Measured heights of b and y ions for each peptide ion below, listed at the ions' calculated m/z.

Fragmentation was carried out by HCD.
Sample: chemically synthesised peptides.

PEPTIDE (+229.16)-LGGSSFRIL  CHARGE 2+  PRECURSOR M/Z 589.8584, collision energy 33
132.102 = 60 (y1+)
245.186 = 110 (y2+)
343.254 = 370 (b1+)
400.276 = 70 (b2+)
401.287 = 30 (y3+)
457.297 = 50 (b3+)
467.769 = 999 (b7++)
524.311 = 210 (b8++)
544.329 = 120 (b4+)
548.355 = 30 (y4+)
631.361 = 330 (b5+)
635.388 = 20 (y5+)
778.430 = 100 (b6+)
779.441 = 100 (y7+)
836.462 = 360 (y8+)

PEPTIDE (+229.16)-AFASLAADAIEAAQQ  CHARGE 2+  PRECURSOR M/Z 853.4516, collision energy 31
147.076 = 695 (y1+)
275.135 = 739 (y2+)
301.207 = 109 (b1+)
346.172 = 304 (y3+)
417.209 = 174 (y4+)
448.276 = 152 (b2+)
519.313 = 304 (b3+)
546.252 = 87 (y5+)
606.345 = 304 (b4+)
719.429 = 565 (b5+)
790.466 = 543 (b6+)
861.503 = 326 (b7+)
976.530 = 630 (b8+)
1047.567 = 999 (b9+)
1160.651 = 391 (b10+)
1289.694 = 326 (b11+)
1360.731 = 239 (b12+)
1431.768 = 109 (b13+)

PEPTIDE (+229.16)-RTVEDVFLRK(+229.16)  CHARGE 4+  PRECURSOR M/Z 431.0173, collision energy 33
193.639 = 53 (b1++)
358.219 = 105 (b4++)
376.276 = 210 (y1+)
396.768 = 105 (y4++)
415.732 = 999 (b5++)
446.303 = 631 (y5++)
449.264 = 105 (b9+++)
465.266 = 315 (b6++)
503.816 = 263 (y6++)
538.801 = 210 (b7++)
568.337 = 263 (y7++)
617.871 = 53 (y8++)

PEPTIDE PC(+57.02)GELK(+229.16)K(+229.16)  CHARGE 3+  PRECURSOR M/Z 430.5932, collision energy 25
258.091 = 150 (b2+)
315.112 = 20 (b3+)
367.270 = 70 (y2++)
376.276 = 110 (y1+)
423.812 = 130 (y3++)
444.155 = 30 (b4+)
457.752 = 30 (b6++)
488.334 = 70 (y4++)
516.845 = 989 (y5++)
596.860 = 999 (y6++)

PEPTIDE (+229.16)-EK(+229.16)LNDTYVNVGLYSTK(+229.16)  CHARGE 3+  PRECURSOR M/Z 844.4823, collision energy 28
376.276 = 214 (y1+)
477.323 = 214 (y2+)
529.816 = 500 (b5++)
564.355 = 500 (y3+)
580.340 = 214 (b6++)
661.871 = 500 (b7++)
711.406 = 642 (b8++)
727.419 = 642 (y4+)
768.427 = 999 (b9++)
817.961 = 642 (b10++)
840.503 = 214 (y5+)
846.472 = 428 (b11++)
897.524 = 856 (y6+)
903.014 = 214 (b12++)
996.593 = 143 (y7+)
1110.636 = 143 (y8+)

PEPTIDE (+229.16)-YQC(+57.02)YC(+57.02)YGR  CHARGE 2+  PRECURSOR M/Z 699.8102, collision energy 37
175.119 = 999 (y1+)
232.140 = 130 (y2+)
393.234 = 729 (b1+)
395.204 = 200 (y3+)
521.292 = 689 (b2+)
555.234 = 160 (y4+)
681.323 = 979 (b3+)
718.298 = 230 (y5+)
844.386 = 679 (b4+)
878.328 = 400 (y6+)
1004.417 = 679 (b5+)
1006.387 = 619 (y7+)
1167.480 = 90 (b6+)

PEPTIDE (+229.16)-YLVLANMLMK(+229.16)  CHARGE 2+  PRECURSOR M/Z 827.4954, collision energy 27
376.276 = 579 (y1+)
393.234 = 619 (b1+)
506.318 = 759 (b2+)
507.316 = 549 (y2+)
605.386 = 999 (b3+)
620.400 = 320 (y3+)
718.470 = 699 (b4+)
751.441 = 220 (y4+)
789.507 = 519 (b5+)
865.484 = 519 (y5+)
903.550 = 240 (b6+)
936.521 = 669 (y6+)
1034.591 = 220 (b7+)
1049.605 = 679 (y7+)
1147.675 = 230 (b8+)
1148.673 = 490 (y8+)
1261.757 = 280 (y9+)
1278.715 = 160 (b9+)

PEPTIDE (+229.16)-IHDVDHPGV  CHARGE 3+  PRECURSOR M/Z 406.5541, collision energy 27
118.086 = 10 (y1+)
175.108 = 40 (y2+)
240.660 = 280 (b2++)
272.160 = 999 (y3+)
298.174 = 280 (b3++)
343.254 = 220 (b1+)
347.708 = 40 (b4++)
405.221 = 280 (b5++)
409.219 = 20 (y4+)
438.204 = 20 (y8++)
473.751 = 719 (b6++)
480.313 = 80 (b2+)
522.277 = 10 (b7++)
524.246 = 80 (y5+)
550.788 = 40 (b8++)
595.340 = 160 (b3+)
623.315 = 70 (y6+)
694.409 = 90 (b4+)
738.342 = 100 (y7+)
809.435 = 519 (b5+)

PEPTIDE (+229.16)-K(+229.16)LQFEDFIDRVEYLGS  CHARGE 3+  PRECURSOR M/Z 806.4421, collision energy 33
106.050 = 50 (y1+)
163.071 = 140 (y2+)
276.155 = 80 (y3+)
294.218 = 120 (b1++)
350.760 = 160 (b2++)
414.789 = 509 (b3++)
439.219 = 30 (y4+)
488.323 = 210 (b4++)
552.845 = 330 (b5++)
587.428 = 60 (b1+)
610.358 = 999 (b6++)
683.892 = 270 (b7++)
700.512 = 30 (b2+)
740.434 = 150 (b8++)
797.948 = 440 (b9++)
823.431 = 270 (y7+)
828.571 = 20 (b3+)
875.998 = 30 (b10++)
925.532 = 40 (b11++)
938.458 = 70 (y8+)
990.054 = 190 (b12++)
1051.542 = 100 (y9+)
1071.585 = 280 (b13++)
1128.127 = 90 (b14++)
1156.638 = 30 (b15++)
1198.610 = 250 (y10+)
1219.709 = 20 (b6+)
1313.637 = 80 (y11+)
1442.680 = 50 (y12+)
1589.748 = 40 (y13+)

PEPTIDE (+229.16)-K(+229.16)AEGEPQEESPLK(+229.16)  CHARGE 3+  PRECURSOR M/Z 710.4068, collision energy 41
293.710 = 130 (y3++)
294.218 = 120 (b1++)
329.736 = 70 (b2++)
337.226 = 10 (y4++)
376.276 = 999 (y1+)
394.258 = 390 (b3++)
422.768 = 230 (b4++)
487.290 = 869 (b5++)
489.360 = 390 (y2+)
535.816 = 470 (b6++)
586.413 = 999 (y3+)
587.428 = 470 (b1+)
599.845 = 509 (b7++)
658.465 = 120 (b2+)
664.367 = 260 (b8++)
673.445 = 519 (y4+)
728.888 = 130 (b9++)
772.404 = 60 (b10++)
787.508 = 190 (b3+)
802.487 = 230 (y5+)
844.529 = 220 (b4+)
931.530 = 220 (y6+)
973.572 = 529 (b5+)
1059.588 = 30 (y7+)
1156.641 = 100 (y8+)
1198.683 = 40 (b7+)
1327.726 = 40 (b8+)
1342.705 = 20 (y10+)
1456.768 = 30 (b9+)
1543.800 = 20 (b10+)

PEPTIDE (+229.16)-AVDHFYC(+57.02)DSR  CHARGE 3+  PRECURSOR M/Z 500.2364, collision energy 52
175.119 = 240 (y1+)
262.151 = 819 (y2+)
301.207 = 539 (b1+)
326.684 = 90 (b4++)
377.178 = 30 (y3+)
400.276 = 280 (b2+)
515.303 = 999 (b3+)
537.209 = 40 (y4+)
652.362 = 30 (b4+)
700.272 = 40 (y5+)
847.340 = 10 (y6+)

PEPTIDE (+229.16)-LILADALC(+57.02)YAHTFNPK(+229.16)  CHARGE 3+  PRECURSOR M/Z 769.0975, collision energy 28
343.254 = 180 (b1+)
376.276 = 120 (y1+)
456.338 = 130 (b2+)
473.328 = 989 (y2+)
486.777 = 779 (y6++)
522.295 = 190 (y7++)
569.422 = 90 (b3+)
587.371 = 529 (y3+)
603.827 = 120 (y8++)
640.460 = 90 (b4+)
683.842 = 160 (y9++)
734.440 = 939 (y4+)
735.902 = 829 (b11++)
755.486 = 400 (b5+)
775.903 = 340 (y11++)
786.426 = 999 (b12++)
826.524 = 290 (b6+)
833.416 = 50 (y12++)
835.488 = 969 (y5+)
859.961 = 240 (b13++)
868.935 = 80 (y13++)
916.982 = 629 (b14++)
925.477 = 140 (y14++)
939.608 = 310 (b7+)
972.546 = 410 (y6+)
982.019 = 140 (y15++)
1043.583 = 150 (y7+)
1099.638 = 210 (b8+)
1206.647 = 70 (y8+)
1262.702 = 110 (b9+)
1333.739 = 400 (b10+)
1366.677 = 50 (y9+)

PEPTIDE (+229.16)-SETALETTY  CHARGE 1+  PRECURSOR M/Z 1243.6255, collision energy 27
317.202 = 40 (b1+)
446.245 = 150 (b2+)
547.292 = 210 (b3+)
618.330 = 490 (b4+)
731.414 = 649 (b5+)
860.456 = 999 (b6+)
961.504 = 619 (b7+)
1062.552 = 450 (b8+)